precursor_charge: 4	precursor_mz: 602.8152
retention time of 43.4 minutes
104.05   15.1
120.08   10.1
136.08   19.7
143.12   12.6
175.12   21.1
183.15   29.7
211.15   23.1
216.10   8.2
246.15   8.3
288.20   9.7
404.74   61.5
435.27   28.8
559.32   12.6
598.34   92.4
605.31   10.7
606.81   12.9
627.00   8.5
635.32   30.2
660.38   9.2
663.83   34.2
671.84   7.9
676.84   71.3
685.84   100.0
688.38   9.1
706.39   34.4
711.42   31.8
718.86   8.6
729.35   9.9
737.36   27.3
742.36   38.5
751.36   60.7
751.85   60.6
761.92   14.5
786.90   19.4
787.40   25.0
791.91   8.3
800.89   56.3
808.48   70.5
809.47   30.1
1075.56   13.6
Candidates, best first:
#1 RYGLDLELDHGTMVPLYFLR - 90%
Molecular formula: C111H170N28O30S
Theoretical neutral mass: 2407.2358 Da
Mass error: -1.7 ppm
Share of listed intensity explained: 69%
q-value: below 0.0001
Neutral mass: 2407.232 Da
Annotated peaks:
- 104.05: imm. M
- 120.08: imm. F
- 136.08: imm. Y
- 175.12: y1
- 183.15: internal PL-CO
- 211.15: internal PL
- 288.20: y2
- 404.74: y6(2+)
- 435.27: y3
- 598.34: y4
- 605.31: b5
- 606.81: b10(2+)
- 635.32: b11(2+)
- 676.84: b12-H2O(2+)
- 685.84: b12(2+)
- 711.42: y5
- 742.36: b13-H2O(2+)
- 751.36: b13(2+)
- 800.89: b14(2+)
- 808.48: y6

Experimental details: Origin (species): Desulfofundulus sp. TPOSR. The sample: strain: TPOSR (DSM 110707); genome: GCF_011393055.1; material: cells; treatment: lactate (20 mM) as electron donor; time: mid-exponential phase. Digest: trypsin. For these measurements the instrument was Orbitrap Exploris 480 and fragmentation was done by HCD.